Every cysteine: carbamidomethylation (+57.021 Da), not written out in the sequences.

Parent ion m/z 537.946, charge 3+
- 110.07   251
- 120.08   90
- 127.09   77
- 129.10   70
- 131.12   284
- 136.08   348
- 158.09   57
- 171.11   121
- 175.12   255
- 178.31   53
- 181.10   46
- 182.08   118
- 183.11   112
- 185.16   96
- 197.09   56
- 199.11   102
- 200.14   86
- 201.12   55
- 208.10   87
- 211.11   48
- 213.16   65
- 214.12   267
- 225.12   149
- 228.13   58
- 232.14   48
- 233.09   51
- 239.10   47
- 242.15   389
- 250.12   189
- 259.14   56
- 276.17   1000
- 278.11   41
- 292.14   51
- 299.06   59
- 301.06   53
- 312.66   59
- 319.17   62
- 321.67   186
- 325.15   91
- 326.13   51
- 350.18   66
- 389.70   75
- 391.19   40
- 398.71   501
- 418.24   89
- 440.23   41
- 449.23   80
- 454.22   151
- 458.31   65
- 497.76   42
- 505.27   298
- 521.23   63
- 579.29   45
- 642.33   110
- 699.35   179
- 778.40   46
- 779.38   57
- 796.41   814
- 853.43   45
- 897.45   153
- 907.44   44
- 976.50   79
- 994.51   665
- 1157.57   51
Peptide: LQVNYPTPGHSVSGR (secure)
Formula: C70H110N22O22; Bond coverage: 12 of 14; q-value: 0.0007
Fragment assignments: 110.07 [immonium H]; 136.08 [immonium Y]; 158.09 [y1-NH3]; 171.11 [internal-PT-CO]; 175.12 [y1]; 181.10 [internal-PT-H2O]; 199.11 [internal-PT]; 200.14 [internal-QV-CO]; 214.12 [internal-VN]; 225.12 [b2-NH3]; 228.13 [internal-QV]; 232.14 [y2]; 242.15 [b2]; 250.12 [internal-NY-CO]; 278.11 [internal-NY]; 292.14 [internal-PGH]; 312.66 [y6-H2O^2]; 319.17 [y3]; 321.67 [y6^2]; 350.18 [y7^2]; 389.70 [y8-H2O^2]; 398.71 [y8^2]; 418.24 [y4]; 440.23 [y9-H2O^2]; 449.23 [y9^2]; 497.76 [y10^2]; 505.27 [y5]; 579.29 [y11^2]; 642.33 [y6]; 699.35 [y7]; 778.40 [y8-H2O]; 779.38 [y8-NH3]; 796.41 [y8]; 897.45 [y9]; 976.50 [y10-H2O]; 994.51 [y10]; 1157.57 [y11]

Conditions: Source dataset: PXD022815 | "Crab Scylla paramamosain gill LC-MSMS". Sample species: Scylla paramamosain. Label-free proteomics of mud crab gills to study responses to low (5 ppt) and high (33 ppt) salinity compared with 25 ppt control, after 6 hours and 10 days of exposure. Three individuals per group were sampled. Protease for the digest: trypsin. The measurements used Orbitrap Fusion Lumos as the mass spectrometer and HCD for fragmentation.